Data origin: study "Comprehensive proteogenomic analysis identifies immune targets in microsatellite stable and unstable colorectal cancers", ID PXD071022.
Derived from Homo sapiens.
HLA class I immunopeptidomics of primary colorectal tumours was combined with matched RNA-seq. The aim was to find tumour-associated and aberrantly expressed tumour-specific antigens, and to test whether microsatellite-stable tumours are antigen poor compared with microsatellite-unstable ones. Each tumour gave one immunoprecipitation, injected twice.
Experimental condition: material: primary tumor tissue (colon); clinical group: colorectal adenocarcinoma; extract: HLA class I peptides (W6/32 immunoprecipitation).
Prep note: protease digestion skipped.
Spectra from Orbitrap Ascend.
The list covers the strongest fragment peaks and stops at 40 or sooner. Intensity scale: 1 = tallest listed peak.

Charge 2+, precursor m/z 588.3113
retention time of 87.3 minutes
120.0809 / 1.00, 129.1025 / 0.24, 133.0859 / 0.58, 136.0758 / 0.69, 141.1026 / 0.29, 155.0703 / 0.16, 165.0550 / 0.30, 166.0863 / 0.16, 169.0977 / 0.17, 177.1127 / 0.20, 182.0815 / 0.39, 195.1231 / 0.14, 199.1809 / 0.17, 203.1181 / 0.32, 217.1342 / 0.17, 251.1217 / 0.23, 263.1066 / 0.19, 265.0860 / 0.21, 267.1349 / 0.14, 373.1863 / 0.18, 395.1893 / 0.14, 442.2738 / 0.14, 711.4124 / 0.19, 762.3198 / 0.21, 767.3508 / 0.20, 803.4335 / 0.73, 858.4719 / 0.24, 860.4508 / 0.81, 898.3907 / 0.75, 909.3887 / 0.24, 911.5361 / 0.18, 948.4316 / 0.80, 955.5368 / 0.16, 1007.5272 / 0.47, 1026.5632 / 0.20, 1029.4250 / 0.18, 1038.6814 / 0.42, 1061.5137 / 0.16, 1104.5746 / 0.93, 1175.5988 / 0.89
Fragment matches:
y2 265.0860
y7 803.4335
y8 860.4508
y9 1007.5272
y10 1104.5746
b2 169.0977
b4 373.1863
b7 711.4124
b9 911.5361
b10 1026.5632
a2 141.1026
imm F 120.0809
Best hit: APFGPIKSIDM
Estimated confidence: secure, 99%
Elemental formula: C54H86N12O15S
Error: +2.1 ppm
Share of listed intensity explained: 38%
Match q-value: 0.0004
Protein: Poly(U)-binding-splicing factor PUF60 (PUF60, Q9UHX1)
Order taken from the database: P5-K7, S8-I9